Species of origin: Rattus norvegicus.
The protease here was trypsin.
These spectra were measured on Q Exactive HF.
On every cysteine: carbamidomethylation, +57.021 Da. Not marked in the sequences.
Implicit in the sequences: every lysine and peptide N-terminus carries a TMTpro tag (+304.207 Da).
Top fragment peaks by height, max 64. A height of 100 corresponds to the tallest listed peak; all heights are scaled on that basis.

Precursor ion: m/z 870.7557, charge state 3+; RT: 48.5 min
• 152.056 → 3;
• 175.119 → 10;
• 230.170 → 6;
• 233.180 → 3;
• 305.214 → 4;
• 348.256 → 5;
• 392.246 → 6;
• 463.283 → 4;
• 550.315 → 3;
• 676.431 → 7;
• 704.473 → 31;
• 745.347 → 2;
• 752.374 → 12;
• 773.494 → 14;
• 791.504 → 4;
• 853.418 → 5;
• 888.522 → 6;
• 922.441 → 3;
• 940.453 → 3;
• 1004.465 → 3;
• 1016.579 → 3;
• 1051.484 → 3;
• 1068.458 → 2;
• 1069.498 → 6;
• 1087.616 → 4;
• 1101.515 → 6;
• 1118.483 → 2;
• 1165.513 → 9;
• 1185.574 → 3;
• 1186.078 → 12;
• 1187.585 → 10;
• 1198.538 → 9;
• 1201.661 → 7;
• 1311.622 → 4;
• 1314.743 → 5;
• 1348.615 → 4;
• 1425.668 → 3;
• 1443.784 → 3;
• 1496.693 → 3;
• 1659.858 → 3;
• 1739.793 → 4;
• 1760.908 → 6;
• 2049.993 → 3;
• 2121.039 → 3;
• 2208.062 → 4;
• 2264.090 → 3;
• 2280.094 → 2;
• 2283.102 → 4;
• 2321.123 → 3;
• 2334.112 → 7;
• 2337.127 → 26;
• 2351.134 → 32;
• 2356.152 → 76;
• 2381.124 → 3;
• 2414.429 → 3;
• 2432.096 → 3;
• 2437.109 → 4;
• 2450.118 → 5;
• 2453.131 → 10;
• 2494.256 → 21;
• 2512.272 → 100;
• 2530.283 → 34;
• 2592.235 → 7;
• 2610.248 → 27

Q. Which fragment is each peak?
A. 175.119 is y1, 305.214 is whole tag, 392.246 is b1, 463.283 is b2, 550.315 is b3, 704.473 is y3, 752.374 is b5, 773.494 is y4-H3PO4, 853.418 is b6, 888.522 is y5-H3PO4, 922.441 is b7-H2O, 940.453 is b7, 1016.579 is y6-H3PO4, 1051.484 is b8-H2O, 1069.498 is b8, 1087.616 is y7-H3PO4, 1198.538 is b9, 1201.661 is y8-H3PO4, 1311.622 is b10, 1314.743 is y9-H3PO4, 1425.668 is b11, 1443.784 is y10-H3PO4, 1496.693 is b12, 1659.858 is y12-H3PO4, 1739.793 is b14, 1760.908 is y13-H3PO4, 2049.993 is y16-H3PO4, 2121.039 is y17-H3PO4, 2610.248 is parent

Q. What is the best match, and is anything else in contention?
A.
* SASSDTSEELNAQDS[+79.9663]PKR (99%)

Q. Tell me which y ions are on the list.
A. y1 and y3.

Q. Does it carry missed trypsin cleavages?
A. Cleavage was missed after K17, for a total of 1.

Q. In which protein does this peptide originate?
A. Na(+)/H(+) exchange regulatory cofactor NHE-RF1 (Nherf1, Q9JJ19), residues 285 to 302.

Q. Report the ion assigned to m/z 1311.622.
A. Ion b10 is the peak at m/z 1311.622: the first 10 residues (SASSDTSEEL), charge 1+.